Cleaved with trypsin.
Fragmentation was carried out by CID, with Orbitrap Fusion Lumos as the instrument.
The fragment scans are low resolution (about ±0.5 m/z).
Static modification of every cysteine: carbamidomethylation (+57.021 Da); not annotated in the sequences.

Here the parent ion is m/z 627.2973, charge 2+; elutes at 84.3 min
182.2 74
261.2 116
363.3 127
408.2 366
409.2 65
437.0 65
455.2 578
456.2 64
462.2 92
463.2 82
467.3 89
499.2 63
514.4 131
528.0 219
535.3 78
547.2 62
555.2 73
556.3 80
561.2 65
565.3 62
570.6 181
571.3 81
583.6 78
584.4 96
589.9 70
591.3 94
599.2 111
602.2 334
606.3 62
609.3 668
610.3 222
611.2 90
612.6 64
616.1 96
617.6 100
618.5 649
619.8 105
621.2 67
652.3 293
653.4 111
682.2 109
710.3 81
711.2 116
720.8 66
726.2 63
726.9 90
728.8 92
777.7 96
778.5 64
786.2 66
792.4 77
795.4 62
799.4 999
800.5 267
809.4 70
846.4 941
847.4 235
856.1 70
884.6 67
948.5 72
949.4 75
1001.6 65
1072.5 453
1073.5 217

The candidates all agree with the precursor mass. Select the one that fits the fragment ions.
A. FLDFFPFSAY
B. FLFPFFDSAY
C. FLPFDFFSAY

FLFPFFDSAY, candidate B. Matching b and y ions: 5 for A, 10 for B and 4 for C.

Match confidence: near certain, 99%
Marked peaks: 182.2 y1, 455.2 y4, 602.2 y5, 846.4 y7, 261.2 b2, 408.2 b3, 652.3 b5, 799.4 b6, 1001.6 b8, 1072.5 b9, 618.5 parent-H2O++, 409.2 b3 13C, 456.2 y4 13C, 653.4 b5 13C, 800.5 b6 13C, 847.4 y7 13C, 1073.5 b9 13C